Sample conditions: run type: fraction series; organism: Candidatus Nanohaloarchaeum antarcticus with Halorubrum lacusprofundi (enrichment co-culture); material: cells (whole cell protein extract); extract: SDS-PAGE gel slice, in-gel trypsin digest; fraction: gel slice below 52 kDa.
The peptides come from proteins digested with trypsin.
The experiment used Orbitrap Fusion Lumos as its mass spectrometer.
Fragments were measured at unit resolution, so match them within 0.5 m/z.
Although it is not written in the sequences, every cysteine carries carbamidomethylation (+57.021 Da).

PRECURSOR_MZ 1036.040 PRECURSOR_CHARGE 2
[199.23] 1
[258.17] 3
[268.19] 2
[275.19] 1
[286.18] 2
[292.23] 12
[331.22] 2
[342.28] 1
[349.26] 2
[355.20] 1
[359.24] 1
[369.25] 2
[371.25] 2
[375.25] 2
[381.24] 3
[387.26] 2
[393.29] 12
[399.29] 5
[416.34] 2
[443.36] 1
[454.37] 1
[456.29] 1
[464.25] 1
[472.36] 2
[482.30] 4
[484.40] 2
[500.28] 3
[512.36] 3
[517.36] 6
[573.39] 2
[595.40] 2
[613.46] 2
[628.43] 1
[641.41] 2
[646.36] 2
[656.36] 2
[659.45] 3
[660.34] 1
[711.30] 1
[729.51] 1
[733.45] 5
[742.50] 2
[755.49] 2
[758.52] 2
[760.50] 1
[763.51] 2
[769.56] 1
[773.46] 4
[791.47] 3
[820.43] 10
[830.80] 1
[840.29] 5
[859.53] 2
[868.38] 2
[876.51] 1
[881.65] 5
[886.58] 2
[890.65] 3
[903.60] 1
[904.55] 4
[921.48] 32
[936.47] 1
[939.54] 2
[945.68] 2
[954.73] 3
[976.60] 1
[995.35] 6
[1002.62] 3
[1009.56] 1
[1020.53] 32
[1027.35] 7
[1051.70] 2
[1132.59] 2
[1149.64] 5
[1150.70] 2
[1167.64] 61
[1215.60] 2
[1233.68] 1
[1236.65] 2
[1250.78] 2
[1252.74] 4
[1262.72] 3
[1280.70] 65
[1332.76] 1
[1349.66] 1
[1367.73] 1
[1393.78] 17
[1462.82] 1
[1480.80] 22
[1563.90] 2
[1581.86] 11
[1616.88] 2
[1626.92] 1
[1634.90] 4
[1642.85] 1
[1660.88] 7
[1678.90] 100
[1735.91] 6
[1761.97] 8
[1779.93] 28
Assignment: YKTPTSILFVTSSETGPSR
Certainty: 99%
Mods: none
Monoisotopic mass: 2070.0633 Da
Backbone bonds with an ion: 16 of 18
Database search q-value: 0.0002
Neutral mass: 2070.065 Da
Stretches of unproven order: P17-R19
Peaks accounted for:
359.24	y3
416.34	y4
517.36	y5
646.36	y6
733.45	y7
820.43	y8
921.48	y9
1020.53	y10
1167.64	y11
1280.70	y12
1393.78	y13
1480.80	y14
1581.86	y15
1678.90	y16
1779.93	y17
890.65	y17^2
954.73	y18^2
292.23	b2
393.29	b3
791.47	b7
904.55	b8
1051.70	b9
399.29	y4-NH3
500.28	y5-NH3
1002.62	y10-H2O
1149.64	y11-H2O
1262.72	y12-H2O
1660.88	y16-H2O
1761.97	y17-H2O
881.65	y17-H2O^2
375.25	b3-H2O
773.46	b7-H2O
886.58	b8-H2O